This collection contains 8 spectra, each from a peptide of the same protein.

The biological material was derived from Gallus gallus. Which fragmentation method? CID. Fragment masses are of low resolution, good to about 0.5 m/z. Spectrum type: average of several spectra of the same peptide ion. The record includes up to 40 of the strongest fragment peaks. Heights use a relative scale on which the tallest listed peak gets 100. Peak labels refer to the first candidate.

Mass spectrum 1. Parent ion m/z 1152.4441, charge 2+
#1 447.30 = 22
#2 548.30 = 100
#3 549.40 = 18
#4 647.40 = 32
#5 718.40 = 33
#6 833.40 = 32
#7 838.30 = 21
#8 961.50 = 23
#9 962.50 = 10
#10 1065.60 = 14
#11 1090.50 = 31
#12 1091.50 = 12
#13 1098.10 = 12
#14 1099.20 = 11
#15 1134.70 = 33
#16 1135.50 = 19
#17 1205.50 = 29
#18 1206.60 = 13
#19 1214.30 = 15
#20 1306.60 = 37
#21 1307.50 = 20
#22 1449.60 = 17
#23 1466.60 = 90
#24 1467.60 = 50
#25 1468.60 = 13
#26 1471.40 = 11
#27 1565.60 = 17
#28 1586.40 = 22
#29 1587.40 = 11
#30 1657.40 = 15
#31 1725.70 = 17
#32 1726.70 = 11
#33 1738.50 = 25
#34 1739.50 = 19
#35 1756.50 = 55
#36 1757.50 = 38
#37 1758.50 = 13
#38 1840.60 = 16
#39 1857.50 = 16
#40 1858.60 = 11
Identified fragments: 447.30 -> y4, 548.30 -> y5 +T, 647.40 -> y6 +V, 718.40 -> y7 +A, 833.40 -> y8 +D, 961.50 -> y9 +Q, 1090.50 -> y10 +E, 1205.50 -> y11 +D, 1306.60 -> y12 +T, 1466.60 -> y13 +C[+57.0215], 1565.60 -> y14 +V, 1725.70 -> y15 +C[+57.0215], 1065.60 -> y18 2+ +C[+57.0215]ED, 838.30 -> b7, 1214.30 -> b10 +C[+57.0215]TD, 1471.40 -> b12 +EQ, 1586.40 -> b13 +D, 1657.40 -> b14 +A, 1756.50 -> b15 +V, 1857.50 -> b16 +T, 1449.60 -> y13-NH3, 1738.50 -> b15-H2O, 1840.60 -> b16-NH3 or y16, 549.40 -> y5 iso1, 962.50 -> y9 iso1, 1091.50 -> y10 iso1, 1206.60 -> y11 iso1, 1307.50 -> y12 iso1, 1467.60 -> y13 iso1, 1587.40 -> b13 iso1, 1726.70 -> y15 iso1, 1739.50 -> b15-H2O iso1, 1757.50 -> b15 iso1, 1858.60 -> b16 iso1
Candidate: SSC[+57.0215]EDC[+57.0215]VC[+57.0215]TDEQDAVTGTNR
Match probability: 99%

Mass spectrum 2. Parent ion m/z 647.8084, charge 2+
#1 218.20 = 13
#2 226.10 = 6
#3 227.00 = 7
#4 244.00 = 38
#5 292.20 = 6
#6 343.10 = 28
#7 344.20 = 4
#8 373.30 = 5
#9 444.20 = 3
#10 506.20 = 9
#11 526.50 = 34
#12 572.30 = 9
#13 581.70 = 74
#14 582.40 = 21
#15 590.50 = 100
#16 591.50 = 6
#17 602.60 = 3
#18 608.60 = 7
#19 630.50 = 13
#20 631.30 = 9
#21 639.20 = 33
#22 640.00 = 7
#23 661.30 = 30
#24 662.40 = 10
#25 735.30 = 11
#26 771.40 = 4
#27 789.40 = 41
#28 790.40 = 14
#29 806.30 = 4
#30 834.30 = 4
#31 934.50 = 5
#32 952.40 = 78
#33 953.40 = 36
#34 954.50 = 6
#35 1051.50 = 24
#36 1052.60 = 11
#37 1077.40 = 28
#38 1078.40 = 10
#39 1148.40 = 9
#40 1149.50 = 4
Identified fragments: 218.20 -> y2 +AK, 661.30 -> y6, 789.40 -> y7 +K, 952.40 -> y8 +Y, 1051.50 -> y9 +V, 526.50 -> y9 2+, 590.50 -> y10 2+ +Q, 244.00 -> b2 +DQ, 343.10 -> b3 +V, 506.20 -> b4 +Y, 1077.40 -> b9, 1148.40 -> b10 +A, 771.40 -> y7-H2O, 934.50 -> y8-H2O, 226.10 -> b2-H2O, 227.00 -> b2-NH3, 639.20 -> precursor-H2O 2+, 662.40 -> y6 iso1, 790.40 -> y7 iso1, 953.40 -> y8 iso1, 1052.60 -> y9 iso1, 1078.40 -> b9 iso1, 1149.50 -> b10 iso1
Candidate: DQVYKPC[+57.0215]GEAK
Match probability: 99%

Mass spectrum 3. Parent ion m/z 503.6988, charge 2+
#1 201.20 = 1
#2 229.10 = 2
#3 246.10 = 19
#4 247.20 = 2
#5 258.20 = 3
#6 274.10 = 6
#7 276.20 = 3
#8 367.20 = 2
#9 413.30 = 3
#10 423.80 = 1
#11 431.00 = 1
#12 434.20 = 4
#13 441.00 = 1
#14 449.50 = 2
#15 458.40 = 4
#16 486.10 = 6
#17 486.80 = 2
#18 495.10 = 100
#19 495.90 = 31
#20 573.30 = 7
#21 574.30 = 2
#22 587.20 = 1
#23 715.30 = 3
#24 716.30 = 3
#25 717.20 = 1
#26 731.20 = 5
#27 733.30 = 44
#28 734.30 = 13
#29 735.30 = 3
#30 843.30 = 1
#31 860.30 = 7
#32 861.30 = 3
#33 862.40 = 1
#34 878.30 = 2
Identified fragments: 276.20 -> y2 +EK, 413.30 -> y3 +H, 573.30 -> y4 +C[+57.0215], 733.30 -> y5 +C[+57.0215], 274.10 -> b2 +C[+57.0215]I, 434.20 -> b3 +C[+57.0215], 731.20 -> b5 +C[+57.0215]H, 860.30 -> b6 +E, 258.20 -> y2-H2O, 715.30 -> y5-H2O, 716.30 -> y5-NH3, 246.10 -> a2, 495.10 -> precursor-H2O 2+, 574.30 -> y4 iso1, 717.20 -> y5-NH3 iso1, 734.30 -> y5 iso1, 861.30 -> b6 iso1
Candidate: C[+57.0215]IC[+57.0215]C[+57.0215]HEK
Match probability: 99%

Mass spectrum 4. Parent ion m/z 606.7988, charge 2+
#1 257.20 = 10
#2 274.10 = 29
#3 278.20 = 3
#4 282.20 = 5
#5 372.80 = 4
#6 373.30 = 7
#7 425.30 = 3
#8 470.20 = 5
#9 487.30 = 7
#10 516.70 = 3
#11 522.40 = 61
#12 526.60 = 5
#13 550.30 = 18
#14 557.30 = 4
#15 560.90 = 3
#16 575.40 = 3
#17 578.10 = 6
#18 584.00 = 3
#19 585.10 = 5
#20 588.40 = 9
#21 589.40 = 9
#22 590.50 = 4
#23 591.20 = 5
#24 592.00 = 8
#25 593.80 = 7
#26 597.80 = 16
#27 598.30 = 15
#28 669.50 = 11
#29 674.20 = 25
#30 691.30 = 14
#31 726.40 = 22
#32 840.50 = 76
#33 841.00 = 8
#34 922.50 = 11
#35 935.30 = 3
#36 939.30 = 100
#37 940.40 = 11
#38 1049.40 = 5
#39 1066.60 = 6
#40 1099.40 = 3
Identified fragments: 278.20 -> y2 +MK, 425.30 -> y3 +F, 522.40 -> y4 +P, 669.50 -> y5 +F, 726.40 -> y6 +G, 840.50 -> y7 +N, 939.30 -> y8 +V, 550.30 -> y9 2+ +C[+57.0215], 274.10 -> b2 +LC[+57.0215], 373.30 -> b3 +V, 487.30 -> b4 +N, 691.30 -> b6 +GF, 1066.60 -> b9 +PFM, 922.50 -> y8-NH3, 257.20 -> b2-NH3, 470.20 -> b4-NH3, 597.80 -> precursor-H2O 2+, 940.40 -> y8 iso1
Candidate: LC[+57.0215]VNGFPFMK
Match probability: 99%

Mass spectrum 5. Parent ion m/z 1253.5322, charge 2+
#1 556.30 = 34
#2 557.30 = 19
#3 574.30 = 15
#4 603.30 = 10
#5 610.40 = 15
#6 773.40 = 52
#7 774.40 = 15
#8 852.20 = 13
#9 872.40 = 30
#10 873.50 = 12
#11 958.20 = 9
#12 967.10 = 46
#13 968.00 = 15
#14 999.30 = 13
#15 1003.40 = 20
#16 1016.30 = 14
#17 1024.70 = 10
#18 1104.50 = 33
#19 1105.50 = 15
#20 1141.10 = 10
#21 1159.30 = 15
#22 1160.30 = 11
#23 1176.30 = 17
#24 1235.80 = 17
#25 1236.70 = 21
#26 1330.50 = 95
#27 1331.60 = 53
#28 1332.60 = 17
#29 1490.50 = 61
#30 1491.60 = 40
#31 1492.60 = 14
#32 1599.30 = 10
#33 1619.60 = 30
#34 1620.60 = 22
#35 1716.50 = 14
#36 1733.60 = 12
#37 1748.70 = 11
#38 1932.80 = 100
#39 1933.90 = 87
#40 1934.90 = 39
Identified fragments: 610.40 -> y5, 773.40 -> y6 +Y, 872.40 -> y7 +V, 1003.40 -> y8 +M, 1104.50 -> y9 +T, 1330.50 -> y11 +PE, 1490.50 -> y12 +C[+57.0215], 1619.60 -> y13 +E, 1748.70 -> y14 +E, 1932.80 -> y16 +PS, 967.10 -> y16 2+, 1024.70 -> y17 2+ +D, 574.30 -> b5, 1016.30 -> b9, 1176.30 -> b10 +C[+57.0215], 1733.60 -> b15, 556.30 -> b5-H2O, 999.30 -> b9-NH3, 1159.30 -> b10-NH3, 1716.50 -> b15-NH3, 774.40 -> y6 iso1, 873.50 -> y7 iso1, 1105.50 -> y9 iso1, 1160.30 -> b10-NH3 iso1, 1331.60 -> y11 iso1, 1491.60 -> y12 iso1, 1620.60 -> y13 iso1, 1933.90 -> y16 iso1
Candidate: QGIC[+57.0215]DPSEEC[+57.0215]PETMVYNYSVK
Match probability: 99%

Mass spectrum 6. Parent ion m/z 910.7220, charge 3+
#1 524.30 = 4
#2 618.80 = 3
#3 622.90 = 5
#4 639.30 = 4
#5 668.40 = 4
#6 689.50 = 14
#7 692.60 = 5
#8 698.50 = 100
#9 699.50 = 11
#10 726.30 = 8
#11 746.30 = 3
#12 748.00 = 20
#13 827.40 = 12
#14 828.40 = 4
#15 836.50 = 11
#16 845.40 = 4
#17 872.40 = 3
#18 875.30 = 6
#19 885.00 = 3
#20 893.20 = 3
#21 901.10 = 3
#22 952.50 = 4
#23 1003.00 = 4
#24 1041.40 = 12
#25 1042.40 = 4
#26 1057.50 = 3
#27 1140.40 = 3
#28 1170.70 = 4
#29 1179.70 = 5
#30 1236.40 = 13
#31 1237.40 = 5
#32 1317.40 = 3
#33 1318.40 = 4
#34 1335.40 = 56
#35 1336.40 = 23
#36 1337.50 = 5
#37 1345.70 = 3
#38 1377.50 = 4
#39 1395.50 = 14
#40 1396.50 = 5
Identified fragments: 524.30 -> y4, 639.30 -> y5 +D, 726.30 -> y6 +S, 827.40 -> y7 +T, 1041.40 -> y9 +DV, 1140.40 -> y10 +V, 1395.50 -> y13 +PGT, 698.50 -> y13 2+, 748.00 -> y14 2+ +V, 885.00 -> y16 2+ +NC[+57.0215], 1057.50 -> y19 2+ +EES, 1179.70 -> y21 2+ +PF, 746.30 -> b6, 875.30 -> b7 +E, 1236.40 -> b10 +SNC[+57.0215], 1335.40 -> b11 +V, 845.40 -> b15 2+, 952.50 -> b17 2+ +DV, 1003.00 -> b18 2+ +T, 1377.50 -> y13-H2O, 689.50 -> y13-H2O 2+, 836.50 -> b15-H2O 2+, 828.40 -> y7 iso1, 1042.40 -> y9 iso1, 1237.40 -> b10 iso1, 1336.40 -> b11 iso1, 1396.50 -> y13 iso1
Candidate: VC[+57.0215]LPFEESNC[+57.0215]VPGTVDVTSDGC[+57.0215]C[+57.0215]K
Match probability: 99%

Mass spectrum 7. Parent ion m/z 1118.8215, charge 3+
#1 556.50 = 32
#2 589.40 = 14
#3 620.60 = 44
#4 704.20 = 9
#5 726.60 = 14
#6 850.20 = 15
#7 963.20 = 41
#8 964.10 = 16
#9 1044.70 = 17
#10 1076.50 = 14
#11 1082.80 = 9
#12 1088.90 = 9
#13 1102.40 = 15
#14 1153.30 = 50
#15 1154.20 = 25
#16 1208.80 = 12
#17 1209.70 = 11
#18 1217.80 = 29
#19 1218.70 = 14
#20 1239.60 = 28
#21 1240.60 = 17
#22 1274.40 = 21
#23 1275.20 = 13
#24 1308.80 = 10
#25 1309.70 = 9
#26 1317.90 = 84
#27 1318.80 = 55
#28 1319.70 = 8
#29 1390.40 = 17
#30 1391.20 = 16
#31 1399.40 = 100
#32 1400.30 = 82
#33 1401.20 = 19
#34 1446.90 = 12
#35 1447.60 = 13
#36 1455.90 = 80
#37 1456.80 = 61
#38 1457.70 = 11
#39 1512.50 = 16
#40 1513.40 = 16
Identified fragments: 589.40 -> y4, 704.20 -> y5 +D, 556.50 -> y8 2+ +PYF, 1239.60 -> y9 +K, 620.60 -> y9 2+, 726.60 -> y11 2+ +PD, 850.20 -> y13 2+ +C[+57.0215]S, 963.20 -> y15 2+ +PE, 1044.70 -> y16 2+ +Y, 1153.30 -> y18 2+ +GC[+57.0215], 1217.80 -> y19 2+ +E, 1274.40 -> y20 2+ +L, 1317.90 -> y21 2+ +S, 1399.40 -> y22 2+ +Y, 1455.90 -> y23 2+ +L, 1308.80 -> y21-H2O 2+, 1512.50 -> y24 2+ or b25 2+, 1240.60 -> y9 iso1
Candidate: C[+57.0215]GNILYSLEGC[+57.0215]YPEC[+57.0215]SPDKPYFDEERR
Match probability: 99%

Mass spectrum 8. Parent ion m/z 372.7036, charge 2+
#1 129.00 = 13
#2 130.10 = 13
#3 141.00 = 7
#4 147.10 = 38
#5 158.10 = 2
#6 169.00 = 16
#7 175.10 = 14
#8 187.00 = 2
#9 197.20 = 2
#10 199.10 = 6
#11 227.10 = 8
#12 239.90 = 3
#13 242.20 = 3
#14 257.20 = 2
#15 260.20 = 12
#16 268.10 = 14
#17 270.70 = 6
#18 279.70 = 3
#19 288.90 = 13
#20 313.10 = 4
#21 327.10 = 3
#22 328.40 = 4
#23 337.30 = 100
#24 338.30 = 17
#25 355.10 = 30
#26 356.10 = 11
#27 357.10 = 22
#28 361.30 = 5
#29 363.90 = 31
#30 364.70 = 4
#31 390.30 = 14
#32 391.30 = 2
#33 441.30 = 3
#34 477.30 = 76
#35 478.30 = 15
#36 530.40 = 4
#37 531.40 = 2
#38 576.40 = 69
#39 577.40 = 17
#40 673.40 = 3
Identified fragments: 175.10 -> y1 +R, 390.30 -> y3 +TN, 477.30 -> y4 +S, 576.40 -> y5 +V, 673.40 -> y6 +P, 337.30 -> y6 2+, 169.00 -> b2 +AP, 268.10 -> b3 +V, 355.10 -> b4 +S, 158.10 -> y1-NH3, 141.00 -> a2, 288.90 -> y5 2+ or y2, 363.90 -> precursor-H2O 2+, 391.30 -> y3 iso1, 478.30 -> y4 iso1, 577.40 -> y5 iso1
Candidate: APVSTNR
Match probability: 99%

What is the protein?
Mucin-5B (MUC5B, Q98UI9).